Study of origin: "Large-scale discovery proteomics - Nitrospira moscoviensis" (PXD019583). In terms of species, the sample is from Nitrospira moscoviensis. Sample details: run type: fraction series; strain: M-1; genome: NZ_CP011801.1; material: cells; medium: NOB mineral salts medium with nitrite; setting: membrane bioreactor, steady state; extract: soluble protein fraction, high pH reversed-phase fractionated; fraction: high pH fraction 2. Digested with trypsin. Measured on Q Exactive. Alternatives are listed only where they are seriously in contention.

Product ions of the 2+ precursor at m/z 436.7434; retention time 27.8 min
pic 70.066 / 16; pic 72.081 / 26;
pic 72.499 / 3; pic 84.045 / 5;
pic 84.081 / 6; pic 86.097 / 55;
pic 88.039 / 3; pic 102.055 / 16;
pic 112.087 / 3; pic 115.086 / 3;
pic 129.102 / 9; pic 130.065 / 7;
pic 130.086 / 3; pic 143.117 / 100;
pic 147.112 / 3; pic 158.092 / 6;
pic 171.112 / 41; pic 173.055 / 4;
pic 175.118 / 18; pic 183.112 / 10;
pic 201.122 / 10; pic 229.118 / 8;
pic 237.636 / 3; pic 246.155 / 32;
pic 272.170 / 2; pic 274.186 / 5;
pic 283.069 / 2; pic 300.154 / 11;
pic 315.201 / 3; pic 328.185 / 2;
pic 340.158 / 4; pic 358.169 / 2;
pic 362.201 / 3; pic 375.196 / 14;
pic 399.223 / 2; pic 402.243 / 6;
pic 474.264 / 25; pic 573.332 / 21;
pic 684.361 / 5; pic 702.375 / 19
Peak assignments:
imm(V)	72.081
imm(E-H2O)	84.045
imm(L/I)	86.097
imm(E)	102.055
imm(R-NH3)	112.087
a2	143.117
y1-NH3	158.092
b2	171.112
y1	175.118
int EV-CO	201.122
int EV	229.118
y4(2+)	237.636
y2	246.155
b3	300.154
int EVV	328.185
y3-NH3	358.169
y3	375.196
b4	399.223
y4	474.264
y5	573.332
y6-H2O	684.361
y6	702.375
Interpretation: GLEVVEAR
Probability: 99%
Other contenders: none
PTMs: none
Molecular formula: C37H65N11O13
Cleavages seen: 6 of 7
Source protein: 1-deoxy-D-xylulose 5-phosphate reductoisomerase (dxr, A0A0K2GA35)
Residues: 217-224
Precursor neutral mass: 871.472 Da
Order not fixed by the main ion series: G1-L2